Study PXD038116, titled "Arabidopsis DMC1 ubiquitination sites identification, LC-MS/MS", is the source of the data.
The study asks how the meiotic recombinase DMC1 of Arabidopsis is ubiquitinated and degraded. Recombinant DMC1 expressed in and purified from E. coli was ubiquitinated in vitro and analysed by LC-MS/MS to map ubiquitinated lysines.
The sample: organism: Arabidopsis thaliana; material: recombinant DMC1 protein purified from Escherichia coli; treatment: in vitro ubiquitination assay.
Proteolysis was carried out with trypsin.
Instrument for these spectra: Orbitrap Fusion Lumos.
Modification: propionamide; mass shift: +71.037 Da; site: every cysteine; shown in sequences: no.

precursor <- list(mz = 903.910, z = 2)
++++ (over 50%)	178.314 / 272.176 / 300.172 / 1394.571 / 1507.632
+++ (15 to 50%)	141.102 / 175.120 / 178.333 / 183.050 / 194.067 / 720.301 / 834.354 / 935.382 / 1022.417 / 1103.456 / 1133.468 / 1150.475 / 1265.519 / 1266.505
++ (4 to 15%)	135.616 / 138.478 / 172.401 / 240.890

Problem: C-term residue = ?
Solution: Arginine, written R.

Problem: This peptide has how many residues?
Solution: The peptide is 15 residues long.

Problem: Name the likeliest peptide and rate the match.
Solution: IWIEDQSTNCGENAR, 0.99

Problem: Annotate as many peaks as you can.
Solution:
b2 300.172
y13 1507.632
y12 1394.571
a2 272.176
y11 1265.519
y10 1150.475
y9 1022.417
y8 935.382
y6 720.301
y7 834.354
y10-17 1133.468
y1 175.120

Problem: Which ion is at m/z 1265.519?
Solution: The ion y11 gives the peak at m/z 1265.519; it corresponds to the last 11 residues (DQSTNCGENAR), charge 1+.

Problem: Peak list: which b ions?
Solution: b2.